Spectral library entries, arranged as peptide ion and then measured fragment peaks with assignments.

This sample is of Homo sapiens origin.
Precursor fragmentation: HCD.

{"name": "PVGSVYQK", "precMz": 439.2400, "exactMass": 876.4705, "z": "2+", "ions": [[119.050, 1.6], [129.066, 2.4], [129.103, 13.9, "y1-H2O"], [130.087, 8.2, "y1-NH3"], [136.076, 23.3, "imm(Y)"], [147.113, 8.7, "y1"], [169.134, 100.0, "a2"], [181.098, 6.1], [196.967, 1.6], [197.129, 15.6, "b2"], [222.124, 1.9], [226.119, 19.5, "internal VGS-H2O"], [235.145, 3.3, "internal VY-CO"], [239.150, 6.5], [240.134, 7.7], [244.130, 9.0, "internal VGS"], [254.150, 8.0, "b3"], [256.004, 1.9], [257.161, 11.9, "y2-H2O"], [258.145, 19.5, "y2-NH3"], [263.140, 2.9, "internal VY"], [265.999, 1.6], [275.104, 3.6], [275.172, 11.8, "y2"], [284.009, 4.8], [292.130, 19.1, "internal YQ"], [297.193, 1.7], [310.140, 2.3], [323.172, 6.0, "b4-H2O"], [325.187, 3.1], [327.166, 1.5], [341.182, 3.5, "b4"], [362.169, 2.8], [379.199, 5.2], [389.181, 2.4], [391.198, 2.0, "internal VYQ"], [403.197, 7.9], [407.193, 7.9, "internal GSVY"], [412.257, 1.9], [421.210, 2.3, "y3-NH3"], [422.243, 6.8, "b5-H2O"], [489.248, 1.4], [506.260, 1.4], [507.262, 2.0], [517.242, 2.6], [531.793, 5.0], [535.252, 2.1], [537.305, 4.5, "y4"], [575.317, 1.5], [585.304, 1.5, "b6-H2O"], [624.337, 2.7, "y5"], [663.352, 3.5, "y6-H2O"], [664.338, 3.8], [681.358, 42.8, "y6"], [763.409, 1.8], [780.426, 13.2, "y7"]]}
Est. probability: 90%

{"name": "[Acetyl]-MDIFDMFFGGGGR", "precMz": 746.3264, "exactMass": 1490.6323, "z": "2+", "ions": [[118.079, 3.4], [120.082, 4.3, "imm(F)"], [127.893, 3.6], [132.945, 3.5], [146.064, 9.6, "a1"], [174.059, 9.7, "b1"], [201.124, 12.5], [289.086, 31.1, "b2"], [322.507, 5.3], [374.176, 23.6, "a3"], [384.682, 5.0], [402.172, 56.3, "b3"], [403.206, 25.5, "y5"], [550.275, 38.6, "y6"], [697.342, 44.4, "y7"], [823.328, 7.1], [828.387, 49.5, "y8"], [881.652, 8.0], [933.328, 8.3], [943.414, 68.7, "y9"], [1090.482, 100.0, "y10"], [1243.586, 7.4]]}
Est. probability: 99%